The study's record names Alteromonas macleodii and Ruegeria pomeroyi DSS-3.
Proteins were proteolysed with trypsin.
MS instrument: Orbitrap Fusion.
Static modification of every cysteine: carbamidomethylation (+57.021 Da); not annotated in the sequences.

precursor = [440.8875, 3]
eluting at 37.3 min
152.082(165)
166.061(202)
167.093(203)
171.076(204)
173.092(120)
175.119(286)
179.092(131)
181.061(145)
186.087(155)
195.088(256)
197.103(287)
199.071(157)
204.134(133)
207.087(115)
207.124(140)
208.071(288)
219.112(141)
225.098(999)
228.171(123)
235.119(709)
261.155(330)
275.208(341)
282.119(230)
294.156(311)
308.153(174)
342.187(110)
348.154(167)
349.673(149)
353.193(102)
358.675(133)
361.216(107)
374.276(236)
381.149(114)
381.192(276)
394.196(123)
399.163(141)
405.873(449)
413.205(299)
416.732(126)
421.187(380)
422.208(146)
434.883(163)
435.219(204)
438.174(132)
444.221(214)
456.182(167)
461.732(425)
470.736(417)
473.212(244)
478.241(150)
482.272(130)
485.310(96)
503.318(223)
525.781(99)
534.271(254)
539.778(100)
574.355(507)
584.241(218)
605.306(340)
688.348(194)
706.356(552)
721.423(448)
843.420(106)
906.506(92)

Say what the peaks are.
204.13  y2+ +GK
261.16  y3+ +G
421.19  y4+ +C
534.27  y5+ +L
605.31  y6+ +A
706.36  y7+ +T
843.42  y8+ +H
422.21  y8++
470.74  y9++ +P
225.10  b2+ +SH
282.12  b3+ +G
381.19  b4+ +V
478.24  b5+ +P
308.15  b6++ +H
358.68  b7++ +T
394.20  b8++ +A
688.35  y7-H2O+
413.21  y8-H2O++
461.73  y9-H2O++
539.78  y11-H2O++
207.09  b2-H2O+
349.67  b7-H2O++
197.10  a2+
353.19  a4+
434.88  prec-H2O+++
167.09  HG-CO internal
173.09  TA internal
195.09  HG internal
207.12  PH-CO internal
235.12  PH internal
294.16  HGV internal
435.22  prec-H2O+++ M+1

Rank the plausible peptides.
SHGVPHTALCGGK [99%]